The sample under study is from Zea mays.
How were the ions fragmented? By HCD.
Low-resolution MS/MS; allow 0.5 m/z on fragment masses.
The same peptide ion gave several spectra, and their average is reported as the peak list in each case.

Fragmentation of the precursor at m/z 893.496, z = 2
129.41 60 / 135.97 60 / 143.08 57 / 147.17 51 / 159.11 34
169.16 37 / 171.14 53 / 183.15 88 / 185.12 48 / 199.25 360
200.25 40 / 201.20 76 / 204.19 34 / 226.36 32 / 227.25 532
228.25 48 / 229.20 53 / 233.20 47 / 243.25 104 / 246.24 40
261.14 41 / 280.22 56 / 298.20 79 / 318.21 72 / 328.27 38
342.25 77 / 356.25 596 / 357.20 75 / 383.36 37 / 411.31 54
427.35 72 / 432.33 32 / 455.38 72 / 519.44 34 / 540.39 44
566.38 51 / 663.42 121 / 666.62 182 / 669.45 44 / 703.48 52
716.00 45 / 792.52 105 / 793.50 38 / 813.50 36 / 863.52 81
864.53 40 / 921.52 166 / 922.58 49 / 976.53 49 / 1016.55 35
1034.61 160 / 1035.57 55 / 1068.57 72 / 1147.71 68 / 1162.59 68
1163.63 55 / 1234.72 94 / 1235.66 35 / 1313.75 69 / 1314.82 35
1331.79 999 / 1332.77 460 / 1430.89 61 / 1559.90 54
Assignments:
y1	147.17
y2	246.24
y4	432.33
y5	519.44
y7	663.42
y8	792.52
y9	921.52
y10	1034.61
y11	1147.71
y12	1234.72
y13	1331.79
y13++	666.62
y14	1430.89
y14++	716.00
y15	1559.90
b2	227.25
b3	356.25
b4	455.38
y2-NH3	229.20
y10-H2O	1016.55
y13-H2O	1313.75
a2	199.25
a4	427.35
b3 M+1	357.20
y8 M+1	793.50
y9 M+1	922.58
y10 M+1	1035.57
y12 M+1	1235.66
y13 M+1	1332.77
Sequences that fit: {"ILEVPSLLEEGSSSVVK": "99%"}
Mods: none
Monoisotopic mass: 1784.9771 Da
Order not fixed by the main ion series: G11-S12, S14-V15